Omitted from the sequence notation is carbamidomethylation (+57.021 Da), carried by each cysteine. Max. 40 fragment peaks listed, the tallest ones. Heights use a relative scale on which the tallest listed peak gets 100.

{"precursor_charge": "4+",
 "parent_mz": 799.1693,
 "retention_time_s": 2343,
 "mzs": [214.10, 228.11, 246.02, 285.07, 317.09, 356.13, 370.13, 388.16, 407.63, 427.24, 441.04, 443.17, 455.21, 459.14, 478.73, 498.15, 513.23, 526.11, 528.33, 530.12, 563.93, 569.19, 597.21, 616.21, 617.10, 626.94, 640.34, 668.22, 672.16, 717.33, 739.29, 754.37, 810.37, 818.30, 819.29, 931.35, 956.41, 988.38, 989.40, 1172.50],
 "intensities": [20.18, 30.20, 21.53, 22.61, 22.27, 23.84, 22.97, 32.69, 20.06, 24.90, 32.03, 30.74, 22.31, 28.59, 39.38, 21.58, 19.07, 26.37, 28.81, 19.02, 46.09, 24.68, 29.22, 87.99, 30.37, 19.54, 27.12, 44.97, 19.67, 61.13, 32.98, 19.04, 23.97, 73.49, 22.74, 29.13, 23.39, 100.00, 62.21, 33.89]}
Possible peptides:
- SSAAAAAAAAAAAVAAAGGNVNAAAVALGLTTPTGGER	probable, 90%
Modifications: none; Formula: C133H225N43O48; Monoisotopic mass: 3192.6487 Da; Mass error: -0.2 ppm; Cleavages seen: 17 of 37; Source protein: Sex determination protein fruitless (fru, Q8IN81); Stretches of unproven order: S1-A3, A16-V26, A27-L28, P33-R38
Peak annotations: 988.38 [y10], 616.21 [y6], 818.30 [y8], 989.40 [y10 isotope], 717.33 [y7], 563.93 [b15++], 478.73 [b13++], 1172.50 [y12], 388.16 [b5], 443.17 [b12++], 617.10 [y6 isotope], 228.11 [b3-H2O], 931.35 [y9], 528.33 [b14++], 459.14 [b6], 956.41 [b13], 370.13 [b5-H2O], 819.29 [y8 isotope], 317.09 [b4], 246.02 [b3], 407.63 [b11++], 672.16 [b9], 530.12 [b7]

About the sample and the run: Species in the dataset: Drosophila melanogaster and Homo sapiens. Protease used: trypsin. These spectra were measured on Orbitrap Fusion. MS2 resolution: low (0.5 m/z tolerance).